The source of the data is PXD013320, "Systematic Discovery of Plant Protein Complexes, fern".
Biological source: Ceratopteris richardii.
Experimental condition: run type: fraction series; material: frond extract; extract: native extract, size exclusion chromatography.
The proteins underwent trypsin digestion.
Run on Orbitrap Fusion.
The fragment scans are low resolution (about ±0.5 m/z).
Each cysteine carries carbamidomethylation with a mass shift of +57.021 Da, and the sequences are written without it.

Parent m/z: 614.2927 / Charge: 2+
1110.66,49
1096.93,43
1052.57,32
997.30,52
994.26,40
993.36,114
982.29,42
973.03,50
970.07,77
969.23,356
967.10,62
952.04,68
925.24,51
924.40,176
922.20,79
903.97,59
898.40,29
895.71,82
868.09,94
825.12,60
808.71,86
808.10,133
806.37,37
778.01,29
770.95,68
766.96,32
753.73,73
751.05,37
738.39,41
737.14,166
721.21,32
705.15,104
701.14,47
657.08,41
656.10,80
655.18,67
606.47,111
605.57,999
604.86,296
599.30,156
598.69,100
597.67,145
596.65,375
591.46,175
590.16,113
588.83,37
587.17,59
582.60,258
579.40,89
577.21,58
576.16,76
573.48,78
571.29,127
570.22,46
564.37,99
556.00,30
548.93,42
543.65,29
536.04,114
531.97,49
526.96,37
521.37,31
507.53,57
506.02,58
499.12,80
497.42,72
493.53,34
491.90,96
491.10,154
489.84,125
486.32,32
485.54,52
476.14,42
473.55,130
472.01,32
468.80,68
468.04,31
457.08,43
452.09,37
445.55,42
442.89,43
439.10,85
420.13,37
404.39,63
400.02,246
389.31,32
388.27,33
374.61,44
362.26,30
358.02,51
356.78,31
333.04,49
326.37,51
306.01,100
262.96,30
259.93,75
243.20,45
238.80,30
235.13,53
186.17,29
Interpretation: YAANAM(+15.99)VSAGTR
Conf.: firm, 99%
Elemental formula: C50H82N16O18S
Calculated mass: 1226.5714 Da
Error: -0.4 ppm
Matched intensity: 21%
Backbone bonds with an ion: 5 of 11
Species: Ceratopteris richardii
Neutral mass: 1226.571 Da
What each peak is:
306.01  b3
333.04  y3
420.13  b4
491.10  b5 or y5
590.16  y6
605.57  p-H2O^2
737.14  b7 or y7
922.20  y9
993.36  y10
994.26  y10 M+1